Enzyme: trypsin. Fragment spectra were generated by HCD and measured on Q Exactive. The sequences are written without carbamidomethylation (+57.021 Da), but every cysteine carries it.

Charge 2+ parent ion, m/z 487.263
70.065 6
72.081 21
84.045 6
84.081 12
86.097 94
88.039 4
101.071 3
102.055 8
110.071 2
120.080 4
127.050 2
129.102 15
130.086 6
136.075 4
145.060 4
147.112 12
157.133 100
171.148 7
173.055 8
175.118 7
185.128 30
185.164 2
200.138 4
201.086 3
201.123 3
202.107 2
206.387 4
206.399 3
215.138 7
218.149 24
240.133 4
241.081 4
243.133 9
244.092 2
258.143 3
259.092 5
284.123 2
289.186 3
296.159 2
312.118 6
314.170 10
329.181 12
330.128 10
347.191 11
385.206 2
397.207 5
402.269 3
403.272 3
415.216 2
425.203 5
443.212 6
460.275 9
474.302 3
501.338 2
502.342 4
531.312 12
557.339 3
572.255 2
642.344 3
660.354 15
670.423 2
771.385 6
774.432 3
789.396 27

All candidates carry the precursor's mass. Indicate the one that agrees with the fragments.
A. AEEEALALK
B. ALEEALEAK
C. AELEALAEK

Option B.

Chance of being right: 99%
Fragment annotation: 147.112 y1; 218.149 y2; 347.191 y3; 460.275 y4; 531.312 y5; 660.354 y6; 789.396 y7; 185.128 b2; 314.170 b3; 443.212 b4; 129.102 y1-H2O; 130.086 y1-NH3; 200.138 y2-H2O; 201.123 y2-NH3; 329.181 y3-H2O; 642.344 y6-H2O; 771.385 y7-H2O; 296.159 b3-H2O; 425.203 b4-H2O; 157.133 a2; 415.216 a4; 201.086 internal EA; 215.138 internal LE-CO; 241.081 internal EE-H2O; 243.133 internal LE; 259.092 internal EE; 312.118 internal EEA-H2O; 330.128 internal EEA; 385.206 internal ALEA; 84.045 immonium E-H2O; 84.081 immonium K-NH3; 86.097 immonium L/I; 102.055 immonium E